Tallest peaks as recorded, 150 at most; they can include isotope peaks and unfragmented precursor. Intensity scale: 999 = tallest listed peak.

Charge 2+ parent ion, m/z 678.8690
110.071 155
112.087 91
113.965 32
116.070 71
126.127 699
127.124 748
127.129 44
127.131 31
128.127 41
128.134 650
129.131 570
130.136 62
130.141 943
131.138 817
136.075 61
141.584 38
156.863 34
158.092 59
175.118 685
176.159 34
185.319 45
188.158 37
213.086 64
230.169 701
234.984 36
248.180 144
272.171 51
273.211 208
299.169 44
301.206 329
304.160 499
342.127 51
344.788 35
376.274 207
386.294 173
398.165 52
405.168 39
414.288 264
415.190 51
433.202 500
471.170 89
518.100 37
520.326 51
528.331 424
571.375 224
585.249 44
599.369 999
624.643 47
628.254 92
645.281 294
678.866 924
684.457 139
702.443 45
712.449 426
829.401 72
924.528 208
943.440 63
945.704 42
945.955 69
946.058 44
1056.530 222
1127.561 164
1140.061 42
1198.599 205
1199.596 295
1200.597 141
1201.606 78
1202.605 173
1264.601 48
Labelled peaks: 175.12 y1; 304.16 y2; 433.20 y3; 645.28 y5; 829.40 y7; 943.44 y8; 1056.53 y9; 301.21 b1; 414.29 b2; 528.33 b3; 599.37 b4; 712.45 b5; 924.53 b7; 158.09 y1-17; 415.19 y3-18; 628.25 y5-17; 273.21 a1; 386.29 a2; 571.38 a4; 684.46 a5; 678.87 prec(2+); 213.09 int PD; 299.17 int LNA; 342.13 int PDE; 471.17 int PDEE; 112.09 imm(R-17); 230.17 whole tag; 126.13 reporter ion; 127.12 reporter ion; 127.13 reporter ion; 127.13 reporter ion; 128.13 reporter ion; 128.13 reporter ion; 129.13 reporter ion; 130.14 reporter ion; 130.14 reporter ion; 131.14 reporter ion
Suggested sequence: (tmt)-ALNAIPDEER
Confidence: 0.99
Competing matches: none found
Modifications: a TMT 6/10/11-plex tag on the N-terminus
Molecular formula: C55[13C]4H98N15[15N]O20
Theoretical neutral mass: 1355.7248 Da
Precursor error: -1.0 ppm
Explained intensity: 83%
Backbone bonds with an ion: 8 of 9
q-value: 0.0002
Organism: Chlamydomonas reinhardtii

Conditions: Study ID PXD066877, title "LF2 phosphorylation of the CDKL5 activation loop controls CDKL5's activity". The sample material stems from Chlamydomonas reinhardtii. The sample: method: TMT 6-plex, Q Exactive Plus. Peptides were produced with trypsin as the protease. Fragmentation mode: HCD.